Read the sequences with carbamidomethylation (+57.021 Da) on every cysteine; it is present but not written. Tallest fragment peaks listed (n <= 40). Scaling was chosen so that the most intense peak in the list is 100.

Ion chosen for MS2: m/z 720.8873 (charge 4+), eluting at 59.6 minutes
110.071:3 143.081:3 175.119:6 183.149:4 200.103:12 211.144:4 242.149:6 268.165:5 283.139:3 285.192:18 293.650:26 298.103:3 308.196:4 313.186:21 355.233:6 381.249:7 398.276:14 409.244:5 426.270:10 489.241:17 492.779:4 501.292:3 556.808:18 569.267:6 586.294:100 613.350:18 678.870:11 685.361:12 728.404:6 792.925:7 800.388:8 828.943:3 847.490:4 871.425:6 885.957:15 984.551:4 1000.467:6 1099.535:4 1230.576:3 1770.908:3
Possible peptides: {"AAGLLPPLTPDLLHQLMVEADVPGQER": "99%"}
Mods: none | Mass error: -0.5 ppm | Matched intensity: 75% | Backbone bonds with an ion: 13 of 26 | Protein match: Kelch-like protein 33 (KLHL33, A6NCF5) | Location: 177-203 | Taxon: Homo sapiens | Stretches of unproven order: P6-L16, G24-E26
Annotated peaks:
y5	586.294
y5++	293.650
b4	313.186
a4	285.192
y4	489.241
a5	398.276
y6	685.361
b3	200.103
b5	426.270
y7	800.388
int(GLLP)	381.249
y5-NH3	569.267
y1	175.119
int(AGLL)	355.233
y9	1000.467
int(QL)	242.149
y8	871.425
int(PPLT)	409.244
int(LP)	211.144
y10	1099.535
int(LP-CO)	183.149
int(LPP)	308.196
b2	143.081
y11	1230.576
Imm-H	110.071
int(PGQ)	283.139

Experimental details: Taxonomy: Homo sapiens. The protease here was trypsin. Acquired with HCD fragmentation.